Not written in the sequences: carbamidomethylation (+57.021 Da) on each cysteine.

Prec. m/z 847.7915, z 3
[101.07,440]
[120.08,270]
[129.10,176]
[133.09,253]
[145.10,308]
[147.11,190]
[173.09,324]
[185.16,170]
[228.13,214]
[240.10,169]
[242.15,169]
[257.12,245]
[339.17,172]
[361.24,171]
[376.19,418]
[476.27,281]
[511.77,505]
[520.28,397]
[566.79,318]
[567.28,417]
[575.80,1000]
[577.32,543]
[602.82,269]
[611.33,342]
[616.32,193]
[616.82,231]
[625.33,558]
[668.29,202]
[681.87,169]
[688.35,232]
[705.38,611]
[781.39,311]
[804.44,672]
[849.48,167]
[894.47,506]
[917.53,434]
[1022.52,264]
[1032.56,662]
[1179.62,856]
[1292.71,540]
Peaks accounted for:
- 147.11: y1+
- 361.24: y3+
- 476.27: y4+
- 577.32: y5+
- 705.38: y6+
- 804.44: y7+
- 917.53: y8+
- 1032.56: y9+
- 1179.62: y10+
- 1292.71: y11+
- 173.09: b2+
- 781.39: b7+
- 894.47: b8+
- 1022.52: b9+
- 511.77: b9++
- 575.80: b10++
- 625.33: b11++
- 681.87: b12++
- 129.10: y1-H2O+
- 688.35: y6-NH3+
- 566.79: b10-H2O++
- 567.28: b10-NH3++
- 616.32: b11-H2O++
- 616.82: b11-NH3++
- 145.10: a2+
- 228.13: int QV
- 242.15: int LQ
- 257.12: int QQ
- 376.19: int LFD
- 101.07: Imm-Q
- 120.08: Imm-F
Proposed peptides: {"ATDKDHLLQQVLFDLVQTDTIK": "99%"}
Bond coverage: 15 of 21
Measured neutral mass: 2540.353 Da
Order not fixed by the main ion series: A1-T2, D3-L7, T20-I21

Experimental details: Peptides were produced with trypsin as the protease. The spectra come from Q Exactive HF, and fragmentation was by HCD.